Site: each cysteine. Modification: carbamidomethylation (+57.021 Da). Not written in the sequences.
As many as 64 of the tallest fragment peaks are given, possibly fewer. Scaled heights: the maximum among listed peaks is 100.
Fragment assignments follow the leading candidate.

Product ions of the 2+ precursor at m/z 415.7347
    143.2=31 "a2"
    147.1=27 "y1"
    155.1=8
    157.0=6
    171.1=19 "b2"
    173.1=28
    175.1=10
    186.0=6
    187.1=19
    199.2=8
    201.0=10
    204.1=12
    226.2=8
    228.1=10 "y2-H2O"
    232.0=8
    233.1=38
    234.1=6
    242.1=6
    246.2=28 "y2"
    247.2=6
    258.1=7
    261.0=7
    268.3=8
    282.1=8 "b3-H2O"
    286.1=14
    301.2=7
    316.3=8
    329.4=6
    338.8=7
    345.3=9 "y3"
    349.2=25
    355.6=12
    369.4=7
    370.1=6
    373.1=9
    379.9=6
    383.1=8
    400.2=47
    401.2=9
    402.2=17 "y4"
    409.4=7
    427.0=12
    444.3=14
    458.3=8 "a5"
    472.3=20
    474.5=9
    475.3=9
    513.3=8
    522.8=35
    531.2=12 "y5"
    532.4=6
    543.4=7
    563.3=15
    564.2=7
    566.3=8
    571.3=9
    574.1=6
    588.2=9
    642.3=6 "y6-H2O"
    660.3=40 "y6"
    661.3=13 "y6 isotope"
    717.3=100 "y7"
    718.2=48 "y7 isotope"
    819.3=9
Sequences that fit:
* IGEEGVVK	99%
Modified residues: none | Molecular formula: C36H63N9O13 | Backbone bonds with an ion: 7 of 7 | Taxon: Filifactor alocis | Neutral mass: 829.455 Da | Order taken from the database: none

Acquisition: Material from Filifactor alocis was analysed. Experimental condition: material: cells; medium: fastidious anaerobe agar; time: 3 days; extract: tryptic digest (PreOmics iST). Protease for the digest: trypsin. Run on Orbitrap Fusion, fragmented with HCD. Fragments were measured at unit resolution, so match them within 0.5 m/z.